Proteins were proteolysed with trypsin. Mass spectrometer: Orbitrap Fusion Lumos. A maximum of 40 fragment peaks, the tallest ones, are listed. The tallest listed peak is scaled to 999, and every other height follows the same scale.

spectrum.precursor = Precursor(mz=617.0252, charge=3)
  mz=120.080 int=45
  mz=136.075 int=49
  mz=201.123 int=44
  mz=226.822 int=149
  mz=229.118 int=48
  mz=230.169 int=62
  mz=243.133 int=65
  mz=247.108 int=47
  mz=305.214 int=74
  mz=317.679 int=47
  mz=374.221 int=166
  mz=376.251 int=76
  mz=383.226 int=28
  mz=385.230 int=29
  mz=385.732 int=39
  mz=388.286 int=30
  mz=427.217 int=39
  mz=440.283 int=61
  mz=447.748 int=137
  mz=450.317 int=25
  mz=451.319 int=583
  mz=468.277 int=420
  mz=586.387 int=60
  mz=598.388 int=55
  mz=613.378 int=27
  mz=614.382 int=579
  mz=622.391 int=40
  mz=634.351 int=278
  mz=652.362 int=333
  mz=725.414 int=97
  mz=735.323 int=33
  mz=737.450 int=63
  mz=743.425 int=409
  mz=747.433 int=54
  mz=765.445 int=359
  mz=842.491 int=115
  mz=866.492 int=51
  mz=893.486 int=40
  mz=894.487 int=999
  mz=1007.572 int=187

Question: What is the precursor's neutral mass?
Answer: 1848.054 Da [(m/z − 1.00728) × 3].

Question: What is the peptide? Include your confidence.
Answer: [TMTpro]-YPSLELVEYK[TMTpro]
Estimated confidence: confident

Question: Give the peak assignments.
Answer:
894.49 b5
451.32 y1
614.38 y2
468.28 b1
743.43 y3
765.45 b4
652.36 b3
634.35 b3-H2O
1007.57 b6
842.49 y4
725.41 y3-H2O
305.21 whole tag
243.13 internal LE
737.45 a4
440.28 a1
747.43 b4-H2O
866.49 a5
136.08 imm Y
229.12 internal VE
201.12 internal SL
427.22 internal PSLE

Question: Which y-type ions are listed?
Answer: y1, y2, y3 and y4.